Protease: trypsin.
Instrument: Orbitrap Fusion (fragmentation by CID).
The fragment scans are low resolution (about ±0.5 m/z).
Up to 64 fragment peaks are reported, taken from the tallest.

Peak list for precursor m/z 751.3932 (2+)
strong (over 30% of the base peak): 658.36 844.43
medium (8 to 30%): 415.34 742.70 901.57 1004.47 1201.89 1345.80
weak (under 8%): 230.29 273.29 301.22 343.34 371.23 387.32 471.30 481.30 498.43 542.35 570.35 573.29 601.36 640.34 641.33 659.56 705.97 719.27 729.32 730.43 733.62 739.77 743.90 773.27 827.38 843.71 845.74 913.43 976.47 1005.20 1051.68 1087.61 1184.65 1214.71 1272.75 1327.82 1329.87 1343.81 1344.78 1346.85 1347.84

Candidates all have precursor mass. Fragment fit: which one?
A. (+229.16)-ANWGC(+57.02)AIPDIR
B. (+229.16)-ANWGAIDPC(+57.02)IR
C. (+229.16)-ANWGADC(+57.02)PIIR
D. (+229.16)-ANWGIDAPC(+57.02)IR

C
Matched b and y ions per candidate: 10 for A, 13 for B, 15 for C and 10 for D.

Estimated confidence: 0.99
Assignments: 273.29 -> a1, 301.22 -> b1, 387.32 -> a2, 415.34 -> b2, 498.43 -> y4, 573.29 -> a3, 601.36 -> b3, 640.34 -> b4-18, 658.36 -> y5 or b4, 729.32 -> b5, 730.43 -> b5 isotope, 742.70 -> p-18^2+, 844.43 -> y7, 901.57 -> y8, 1004.47 -> b7, 1087.61 -> y9, 1214.71 -> b9, 1327.82 -> b10